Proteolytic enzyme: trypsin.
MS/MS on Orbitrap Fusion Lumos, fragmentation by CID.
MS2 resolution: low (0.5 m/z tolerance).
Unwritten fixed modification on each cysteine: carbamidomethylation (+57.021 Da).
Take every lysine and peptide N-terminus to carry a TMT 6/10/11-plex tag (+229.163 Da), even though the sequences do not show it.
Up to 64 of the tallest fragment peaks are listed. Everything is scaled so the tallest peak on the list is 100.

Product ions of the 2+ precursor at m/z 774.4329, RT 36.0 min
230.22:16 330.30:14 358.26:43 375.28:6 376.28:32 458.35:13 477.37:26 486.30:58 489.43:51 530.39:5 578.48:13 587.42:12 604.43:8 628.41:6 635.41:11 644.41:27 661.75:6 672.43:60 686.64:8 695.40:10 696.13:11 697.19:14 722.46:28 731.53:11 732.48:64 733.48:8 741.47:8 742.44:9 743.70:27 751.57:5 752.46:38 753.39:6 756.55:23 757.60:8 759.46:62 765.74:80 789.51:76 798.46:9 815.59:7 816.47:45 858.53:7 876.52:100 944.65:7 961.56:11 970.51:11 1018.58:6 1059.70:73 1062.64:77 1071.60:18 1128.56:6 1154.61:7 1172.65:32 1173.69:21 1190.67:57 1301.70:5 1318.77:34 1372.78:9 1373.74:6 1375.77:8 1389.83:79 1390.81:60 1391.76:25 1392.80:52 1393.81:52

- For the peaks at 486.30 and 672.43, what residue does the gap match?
  Here the gap is 186.13, a match for tryptophan (W) with its residue mass of 186.08.

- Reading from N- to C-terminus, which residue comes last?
  K, lysine.

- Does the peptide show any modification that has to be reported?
  No, there is none to report.

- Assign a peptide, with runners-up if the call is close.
  QQWSGPGTTK
Conf.: 0.99
Runners-up: none

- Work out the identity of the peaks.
  330.30 a1, 358.26 b1, 376.28 y1, 458.35 a2, 477.37 y2, 486.30 b2, 578.48 y3, 635.41 y4, 644.41 a3, 672.43 b3, 731.53 a4, 732.48 y5, 733.48 y5 iso1, 741.47 b4-H2O, 742.44 b4-NH3, 759.46 b4, 765.74 p-H2O++, 789.51 y6, 798.46 b5-H2O, 816.47 b5, 858.53 y7-H2O, 876.52 y7, 970.51 b7, 1062.64 y8, 1071.60 b8, 1154.61 b9-H2O, 1172.65 b9, 1190.67 y9

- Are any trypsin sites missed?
  Zero missed sites.

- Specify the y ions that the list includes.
  y1, y2, y3, y4, y5, y6, y7, y8 and y9.